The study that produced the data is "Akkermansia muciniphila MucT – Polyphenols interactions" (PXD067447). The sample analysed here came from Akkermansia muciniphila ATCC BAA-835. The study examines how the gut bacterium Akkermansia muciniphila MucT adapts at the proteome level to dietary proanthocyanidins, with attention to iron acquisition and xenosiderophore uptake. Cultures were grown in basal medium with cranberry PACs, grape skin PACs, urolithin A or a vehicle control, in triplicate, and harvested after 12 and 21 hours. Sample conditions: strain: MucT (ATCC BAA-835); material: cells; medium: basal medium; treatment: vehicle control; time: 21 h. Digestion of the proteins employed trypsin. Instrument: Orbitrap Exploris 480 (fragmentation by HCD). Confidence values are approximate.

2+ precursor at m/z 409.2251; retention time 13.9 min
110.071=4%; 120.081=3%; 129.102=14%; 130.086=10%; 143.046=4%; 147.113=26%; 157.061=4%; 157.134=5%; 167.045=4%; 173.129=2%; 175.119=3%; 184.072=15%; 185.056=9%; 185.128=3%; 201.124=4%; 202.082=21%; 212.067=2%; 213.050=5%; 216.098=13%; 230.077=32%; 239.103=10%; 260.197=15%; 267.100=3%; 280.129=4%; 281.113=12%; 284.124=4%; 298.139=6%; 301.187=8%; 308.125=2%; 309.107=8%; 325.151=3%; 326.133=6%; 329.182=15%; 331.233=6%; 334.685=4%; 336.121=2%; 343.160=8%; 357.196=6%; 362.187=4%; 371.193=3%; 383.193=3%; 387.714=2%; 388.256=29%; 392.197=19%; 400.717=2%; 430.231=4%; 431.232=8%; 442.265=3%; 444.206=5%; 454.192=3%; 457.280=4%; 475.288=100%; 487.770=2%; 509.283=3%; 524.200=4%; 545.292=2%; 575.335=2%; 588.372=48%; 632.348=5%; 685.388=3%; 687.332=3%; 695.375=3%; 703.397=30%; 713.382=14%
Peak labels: y1 at 147.113, y2 at 260.197, y3 at 331.233, y4 at 388.256, y5 at 475.288, y6 at 588.372, y7 at 703.397, b2 at 230.077, b3 at 343.160, y1-H2O at 129.102, y1-NH3 at 130.086, y5-H2O at 457.280, y7-H2O at 685.388, b2-H2O at 212.067, b2-NH3 at 213.050, b3-H2O at 325.151, b3-NH3 at 326.133, a2 at 202.082, internal AI-CO at 157.134, internal LS-CO at 173.129, internal AI at 185.128, internal LS at 201.124, internal SGA at 216.098, internal LSGA at 329.182
Peptide call: NDLSGAIK, probability 99%
Calculated monoisotopic mass: 816.4341 Da; Share of listed intensity explained: 66%; Backbone bonds with an ion: 7 of 7; Protein match: Tetratricopeptide TPR_2 repeat protein (Amuc_0610, B2UPH0); Protein's organism: Akkermansia muciniphila